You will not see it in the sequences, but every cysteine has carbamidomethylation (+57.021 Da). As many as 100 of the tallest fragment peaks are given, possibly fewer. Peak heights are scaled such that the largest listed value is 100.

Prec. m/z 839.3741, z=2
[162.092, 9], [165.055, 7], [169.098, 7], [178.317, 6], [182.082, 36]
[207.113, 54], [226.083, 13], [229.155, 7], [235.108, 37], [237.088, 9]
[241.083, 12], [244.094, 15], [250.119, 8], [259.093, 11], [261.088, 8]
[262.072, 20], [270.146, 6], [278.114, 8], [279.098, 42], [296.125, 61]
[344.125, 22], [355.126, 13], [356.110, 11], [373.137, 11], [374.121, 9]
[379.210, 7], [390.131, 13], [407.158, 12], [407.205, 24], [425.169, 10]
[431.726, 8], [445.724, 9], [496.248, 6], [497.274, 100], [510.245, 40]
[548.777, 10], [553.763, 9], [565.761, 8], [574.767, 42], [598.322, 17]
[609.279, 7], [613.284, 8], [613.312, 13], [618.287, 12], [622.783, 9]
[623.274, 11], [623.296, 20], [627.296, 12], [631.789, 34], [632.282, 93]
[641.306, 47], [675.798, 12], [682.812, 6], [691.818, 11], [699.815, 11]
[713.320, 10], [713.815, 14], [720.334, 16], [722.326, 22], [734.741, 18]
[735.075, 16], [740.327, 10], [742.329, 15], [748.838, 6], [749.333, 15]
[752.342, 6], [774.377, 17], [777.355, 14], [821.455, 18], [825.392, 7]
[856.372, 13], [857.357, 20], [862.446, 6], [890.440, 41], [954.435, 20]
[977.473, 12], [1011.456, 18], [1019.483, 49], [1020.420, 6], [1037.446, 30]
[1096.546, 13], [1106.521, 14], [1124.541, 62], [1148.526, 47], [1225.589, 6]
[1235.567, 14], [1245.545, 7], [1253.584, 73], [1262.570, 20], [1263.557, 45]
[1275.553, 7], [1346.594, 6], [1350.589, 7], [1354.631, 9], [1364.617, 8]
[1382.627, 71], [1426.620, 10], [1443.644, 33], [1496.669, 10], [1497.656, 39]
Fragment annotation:
  169.098 internal PA
  182.082 y1
  207.113 a2
  226.083 internal EN-H2O
  235.108 b2
  241.083 internal EE-H2O
  244.094 internal EN
  259.093 internal EE
  270.146 internal PAT
  278.114 y2-H2O
  279.098 y2-NH3
  296.125 y2
  355.126 internal EEN-H2O
  373.137 internal EEN
  407.158 y3-H2O
  407.205 internal PATH
  425.169 y3
  553.763 b11-H2O(2+)
  613.284 internal PSEGLE
  613.312 a6
  618.287 b12-H2O(2+)
  623.296 b6-H2O
  627.296 b12(2+)
  641.306 b6
  682.812 b13-H2O(2+)
  691.818 b13(2+)
  713.320 y13-H2O(2+)
  713.815 y13-NH3(2+)
  722.326 y13(2+)
  740.327 b14-NH3(2+)
  748.838 b14(2+)
  825.392 b8
  954.435 b9
  1011.456 b10
  1020.420 y9-NH3
  1037.446 y9
  1096.546 a11
  1106.521 b11-H2O
  1124.541 b11
  1225.589 a12
  1235.567 b12-H2O
  1253.584 b12
  1275.553 y11
  1346.594 y12
  1354.631 a13
  1364.617 b13-H2O
  1382.627 b13
  1426.620 y13-NH3
  1443.644 y13
  1496.669 b14
First choice: FSPATHPSEGLEENY 99%
Mods: none
Chemical formula: C74H104N18O27
Theoretical neutral mass: 1676.7318 Da
Error: +1.1 ppm
Matched intensity: 50%
Bonds covered: 11 of 14
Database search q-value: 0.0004
From protein: Plasminogen (PLG, P00747)
Residues: 137-151
Observed mass: 1676.734 Da
Termini: one end was not made by the enzyme
Order not fixed by the main ion series: F1-S2, T5-H6, P7-S8

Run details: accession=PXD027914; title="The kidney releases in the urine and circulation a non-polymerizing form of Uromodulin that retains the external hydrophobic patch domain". The sample is from Homo sapiens. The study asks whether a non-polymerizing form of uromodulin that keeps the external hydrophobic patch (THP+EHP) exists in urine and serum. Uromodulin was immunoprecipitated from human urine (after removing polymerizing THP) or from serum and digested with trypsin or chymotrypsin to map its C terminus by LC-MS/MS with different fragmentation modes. The sample: method: Orbitrap Fusion Lumos, chymotrypsin digest, EThcD. Digested with chymotrypsin. The data were collected using HCD fragmentation.